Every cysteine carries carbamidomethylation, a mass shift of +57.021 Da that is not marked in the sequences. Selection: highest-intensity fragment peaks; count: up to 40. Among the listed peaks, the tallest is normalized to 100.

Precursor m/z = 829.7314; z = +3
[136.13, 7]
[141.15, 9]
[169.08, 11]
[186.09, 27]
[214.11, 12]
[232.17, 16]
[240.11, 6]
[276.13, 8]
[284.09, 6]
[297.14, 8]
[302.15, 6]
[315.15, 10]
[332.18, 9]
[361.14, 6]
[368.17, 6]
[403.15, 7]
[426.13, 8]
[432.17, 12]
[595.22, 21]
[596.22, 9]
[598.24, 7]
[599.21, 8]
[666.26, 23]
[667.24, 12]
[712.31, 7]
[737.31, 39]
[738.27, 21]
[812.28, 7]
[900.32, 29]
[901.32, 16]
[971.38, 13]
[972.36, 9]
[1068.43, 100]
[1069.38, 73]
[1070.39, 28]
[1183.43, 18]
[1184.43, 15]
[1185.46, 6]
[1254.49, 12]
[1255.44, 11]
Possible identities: {"NVTAETLTFQQADPAYAAYAEGR": "firm"}
Elemental formula: C109H163N29O38
Error: +0.4 ppm
Intensity explained: 84%
Organism: Trichodesmium erythraeum
Precursor neutral mass: 2486.172 Da
Order taken from the database: N1-T3, A4-Q11, G22-R23
Explained peaks: 232.17 (y2) | 361.14 (y3) | 432.17 (y4) | 595.22 (y5) | 666.26 (y6) | 737.31 (y7) | 900.32 (y8) | 971.38 (y9) | 1068.43 (y10) | 1183.43 (y11) | 1254.49 (y12) | 315.15 (b3) | 297.14 (b3-H2O) | 368.17 (b4-H2O) | 598.24 (b6-H2O) | 599.21 (b6-NH3) | 712.31 (b7-NH3) | 812.28 (b8-H2O) | 186.09 (a2) | 214.11 (b2 or y2-H2O) | 136.13 (immonium Y) | 596.22 (y5 13C) | 667.24 (y6 13C) | 738.27 (y7 13C) | 901.32 (y8 13C) | 972.36 (y9 13C) | 1069.38 (y10 13C) | 1184.43 (y11 13C) | 1255.44 (y12 13C)

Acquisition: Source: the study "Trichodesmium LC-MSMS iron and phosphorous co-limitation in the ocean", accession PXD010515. Biological source: Trichodesmium erythraeum IMS101. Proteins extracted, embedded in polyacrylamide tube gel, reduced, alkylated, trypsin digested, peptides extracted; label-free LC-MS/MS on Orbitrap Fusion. Experimental condition: strain: IMS101. The protease here was trypsin. Mass spectrometer: Orbitrap Fusion. Fragment m/z values are accurate only to about 0.5.